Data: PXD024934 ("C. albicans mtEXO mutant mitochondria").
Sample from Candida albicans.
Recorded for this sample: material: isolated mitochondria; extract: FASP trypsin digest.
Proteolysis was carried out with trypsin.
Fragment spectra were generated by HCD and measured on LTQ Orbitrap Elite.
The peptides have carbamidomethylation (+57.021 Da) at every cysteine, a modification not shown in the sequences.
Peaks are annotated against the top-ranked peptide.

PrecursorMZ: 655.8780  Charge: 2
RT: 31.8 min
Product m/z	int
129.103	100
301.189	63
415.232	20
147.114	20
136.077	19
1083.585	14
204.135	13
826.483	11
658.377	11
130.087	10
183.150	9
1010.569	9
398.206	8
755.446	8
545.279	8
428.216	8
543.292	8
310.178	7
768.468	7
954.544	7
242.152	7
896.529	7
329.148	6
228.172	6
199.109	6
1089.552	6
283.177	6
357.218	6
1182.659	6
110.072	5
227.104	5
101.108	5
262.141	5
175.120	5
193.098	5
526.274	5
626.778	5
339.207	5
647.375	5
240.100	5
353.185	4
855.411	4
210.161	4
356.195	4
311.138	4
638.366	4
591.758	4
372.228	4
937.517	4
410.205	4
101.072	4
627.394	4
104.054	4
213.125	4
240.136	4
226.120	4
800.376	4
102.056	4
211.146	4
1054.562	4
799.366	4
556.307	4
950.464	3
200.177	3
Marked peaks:
- 101.07: imm Q
- 101.11: a1
- 102.06: imm E
- 129.10: y1-H2O
- 130.09: y1-NH3
- 147.11: y1
- 200.18: a2
- 204.14: y2
- 210.16: b2-H2O
- 211.15: b2-NH3
- 228.17: b2
- 242.15: LQ internal
- 283.18: y3-H2O
- 301.19: y3
- 311.14: EQA-H2O internal
- 329.15: EQA internal
- 339.21: b3-H2O
- 356.20: LQN internal
- 357.22: b3
- 398.21: y4-NH3
- 415.23: y4
- 428.22: VEQA internal
- 543.29: y5
- 556.31: b5
- 755.45: y7
- 768.47: b7
- 826.48: y8
- 896.53: b8
- 937.52: y9-NH3
- 954.54: y9
- 1010.57: b9
- 1083.59: y10
- 1182.66: y11
Possible identities:
* KVEQAVLQNPGK	99%
Modified residues: none
Formula: C57H99N17O18
Error: +4.6 ppm
Explained intensity: 70%
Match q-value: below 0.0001
Measured neutral mass: 1309.741 Da